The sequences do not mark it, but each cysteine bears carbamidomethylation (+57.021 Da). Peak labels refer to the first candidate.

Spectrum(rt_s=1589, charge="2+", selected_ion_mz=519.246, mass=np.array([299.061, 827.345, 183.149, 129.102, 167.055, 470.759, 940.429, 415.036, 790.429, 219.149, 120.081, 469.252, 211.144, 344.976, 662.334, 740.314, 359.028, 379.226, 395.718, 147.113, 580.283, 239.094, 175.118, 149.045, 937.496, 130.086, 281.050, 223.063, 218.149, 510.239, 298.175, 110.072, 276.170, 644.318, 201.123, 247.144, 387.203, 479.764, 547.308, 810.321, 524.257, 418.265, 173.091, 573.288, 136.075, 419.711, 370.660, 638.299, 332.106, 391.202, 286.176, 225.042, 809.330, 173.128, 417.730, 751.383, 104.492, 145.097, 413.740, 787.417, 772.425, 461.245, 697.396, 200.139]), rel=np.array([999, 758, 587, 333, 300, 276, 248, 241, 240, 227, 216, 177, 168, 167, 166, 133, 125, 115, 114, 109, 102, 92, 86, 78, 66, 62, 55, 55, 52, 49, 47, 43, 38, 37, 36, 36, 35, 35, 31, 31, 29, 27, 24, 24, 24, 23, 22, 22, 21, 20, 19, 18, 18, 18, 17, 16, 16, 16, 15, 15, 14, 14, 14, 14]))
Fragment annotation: 136.075: immonium Y; 175.118: y1; 183.149: a2; 211.144: b2; 298.175: b3; 370.660: y6^2; 510.239: parent-H2O^2; 580.283: y5; 740.314: y6; 809.330: y7-H2O; 810.321: y7-NH3; 827.345: y7; 940.429: y8
Best match: PLSCGNYAR
Conf.: 99%
Also possible: none close
Formula: C43H68N14O14S
Monoisotopic mass: 1036.4760 Da
Matched intensity: 31%
Backbone bonds with an ion: 5 of 8

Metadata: The sample was taken from Marchantia polymorpha. Recorded for this sample: run type: fraction series; material: thallus with rhizoids; pooled conditions: Tak-1, Tak-2, Mpfer-1, Mpmri-1; extract: strong cation exchange fractionation; fraction: SCX fraction 8. The protease used was trypsin. Instrument: Q Exactive Plus, HCD.